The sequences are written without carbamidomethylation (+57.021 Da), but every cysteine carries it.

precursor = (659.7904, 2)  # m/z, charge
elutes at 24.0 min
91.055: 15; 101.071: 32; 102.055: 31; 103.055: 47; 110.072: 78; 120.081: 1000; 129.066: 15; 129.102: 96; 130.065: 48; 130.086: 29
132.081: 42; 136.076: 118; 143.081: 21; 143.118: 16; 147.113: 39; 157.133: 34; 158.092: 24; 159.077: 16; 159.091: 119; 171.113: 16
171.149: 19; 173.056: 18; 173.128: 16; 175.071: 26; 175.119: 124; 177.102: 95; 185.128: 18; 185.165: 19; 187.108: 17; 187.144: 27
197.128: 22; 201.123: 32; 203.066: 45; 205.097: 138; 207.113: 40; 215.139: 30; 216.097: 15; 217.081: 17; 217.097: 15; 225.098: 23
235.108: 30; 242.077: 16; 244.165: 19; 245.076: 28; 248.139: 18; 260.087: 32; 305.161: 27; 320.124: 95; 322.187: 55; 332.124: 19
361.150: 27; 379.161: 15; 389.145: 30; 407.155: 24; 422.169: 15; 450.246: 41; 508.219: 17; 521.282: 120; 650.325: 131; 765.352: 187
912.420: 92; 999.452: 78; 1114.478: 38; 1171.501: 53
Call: FGDSFDEAQFR [high, 99%]
Molecular formula: C59H79N15O20 | Intensity explained: 71% | Bonds covered: 10 of 10 | Observed mass: 1317.566 Da | Residues whose order the peaks leave open: none
Labelled peaks:
- 175.119: y1
- 322.187: y2
- 450.246: y3
- 521.282: y4
- 650.325: y5
- 765.352: y6
- 912.420: y7
- 999.452: y8
- 1114.478: y9
- 1171.501: y10
- 205.097: b2
- 320.124: b3
- 407.155: b4
- 158.092: y1-NH3
- 305.161: y2-NH3
- 389.145: b4-H2O
- 177.102: a2
- 379.161: a4
- 173.056: int. GD
- 175.071: int. DS-CO
- 203.066: int. DS
- 207.113: int. SF-CO
- 217.081: int. DE-CO
- 217.097: int. SF-H2O
- 235.108: int. SF
- 242.077: int. GDS-H2O
- 245.076: int. DE
- 260.087: int. GDS
- 101.071: immonium Q
- 102.055: immonium E
- 120.081: immonium F

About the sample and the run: Cleavage enzyme: trypsin. Instrument used: Q Exactive. Fragmentation used: HCD.